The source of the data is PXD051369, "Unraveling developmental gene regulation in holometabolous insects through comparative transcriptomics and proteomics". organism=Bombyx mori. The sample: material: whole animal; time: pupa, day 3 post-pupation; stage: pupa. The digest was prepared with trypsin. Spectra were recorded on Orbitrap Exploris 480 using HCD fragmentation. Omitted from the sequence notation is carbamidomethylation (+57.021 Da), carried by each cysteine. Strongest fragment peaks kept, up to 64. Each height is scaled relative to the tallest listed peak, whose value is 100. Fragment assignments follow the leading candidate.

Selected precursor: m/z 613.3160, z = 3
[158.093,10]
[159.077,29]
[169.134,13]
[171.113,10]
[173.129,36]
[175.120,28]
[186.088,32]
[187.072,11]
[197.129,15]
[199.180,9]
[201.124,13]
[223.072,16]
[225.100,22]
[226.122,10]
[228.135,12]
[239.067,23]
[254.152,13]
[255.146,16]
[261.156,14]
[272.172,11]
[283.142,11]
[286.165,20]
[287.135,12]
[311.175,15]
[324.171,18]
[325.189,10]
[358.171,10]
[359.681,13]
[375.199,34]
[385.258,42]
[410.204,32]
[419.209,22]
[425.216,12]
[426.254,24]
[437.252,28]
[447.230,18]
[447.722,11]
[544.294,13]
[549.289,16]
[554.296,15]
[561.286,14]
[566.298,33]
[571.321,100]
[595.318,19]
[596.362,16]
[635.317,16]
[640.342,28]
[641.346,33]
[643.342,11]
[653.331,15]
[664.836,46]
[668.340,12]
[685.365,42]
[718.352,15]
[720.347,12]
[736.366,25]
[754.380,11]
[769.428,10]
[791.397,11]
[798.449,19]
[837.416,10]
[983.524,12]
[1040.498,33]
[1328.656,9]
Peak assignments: int(GQ-CO) (158.093), int(TG) (159.077), int(PV-CO) (169.134), int(GQ) (186.088), int(PV) (197.129), b2 (225.100), int(LN) (228.135), y2 (261.156), y5++ (286.165), int(TGQ) (287.135), int(NPV) (311.175), b3 (324.171), int(LNP) (325.189), y3-NH3 (358.171), y3 (375.199), b8-H2O++ (419.209), int(NPVN) (425.216), b4 (437.252), b9-H2O++ (447.722), y5-NH3 (554.296), b5 (566.298), y5 (571.321), b6-H2O (635.317), b6 (653.331), y6-NH3 (668.340), y6 (685.365), b7-H2O (736.366), b7 (754.380), y7 (798.449), b8-H2O (837.416), y9 (983.524), b10 (1040.498)
Plausible peptides:
  HSVIESTTGQLNPVNNK (confidence 90%)
Monoisotopic mass: 1836.9330 Da; Matched intensity: 54%; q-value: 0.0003; Residues the ladder does not order: H1-S2, G9-Q10, P13-V14, N16-K17